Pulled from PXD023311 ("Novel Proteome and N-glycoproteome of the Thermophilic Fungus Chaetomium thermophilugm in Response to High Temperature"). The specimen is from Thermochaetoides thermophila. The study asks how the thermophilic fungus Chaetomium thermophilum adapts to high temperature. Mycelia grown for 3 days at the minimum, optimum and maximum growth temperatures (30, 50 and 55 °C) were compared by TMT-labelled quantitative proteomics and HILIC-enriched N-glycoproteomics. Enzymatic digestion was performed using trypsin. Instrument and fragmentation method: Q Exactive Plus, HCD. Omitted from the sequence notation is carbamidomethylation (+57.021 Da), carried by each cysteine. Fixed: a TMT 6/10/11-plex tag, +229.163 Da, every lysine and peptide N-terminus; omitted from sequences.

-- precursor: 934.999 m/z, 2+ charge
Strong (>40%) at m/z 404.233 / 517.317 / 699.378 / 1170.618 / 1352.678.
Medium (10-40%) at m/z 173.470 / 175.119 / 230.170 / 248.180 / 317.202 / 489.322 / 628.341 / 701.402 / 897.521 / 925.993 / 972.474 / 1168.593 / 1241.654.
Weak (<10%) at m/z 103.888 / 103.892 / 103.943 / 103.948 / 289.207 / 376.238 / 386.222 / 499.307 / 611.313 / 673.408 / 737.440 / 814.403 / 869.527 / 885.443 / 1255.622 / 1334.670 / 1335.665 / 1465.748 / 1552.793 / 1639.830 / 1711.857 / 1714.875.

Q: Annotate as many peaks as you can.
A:
ion	m/z
y6	699.378
y13	1352.678
b3	517.317
b10	1170.618
b2	404.233
a3	489.322
y1	175.119
b5	701.402
y11	1168.593
cleaved tag	230.170
b1	317.202
b11	1241.654
y9	972.474
y5	628.341
p-H2O^2	925.993
b7	897.521
b3-H2O	499.307
y12	1255.622
y5-NH3	611.313
y15	1552.793
y7	814.403
a7	869.527
a5	673.408
y8	885.443
a2	376.238
y13-H2O isotope	1335.665
y13-H2O	1334.670
a1	289.207
b2-H2O	386.222

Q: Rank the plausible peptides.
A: SSLPSPVSADAPLQDR
Chance of being right: 0.99
Not ruled out: none

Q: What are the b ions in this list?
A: b1, b2, b3, b5, b7, b10 and b11.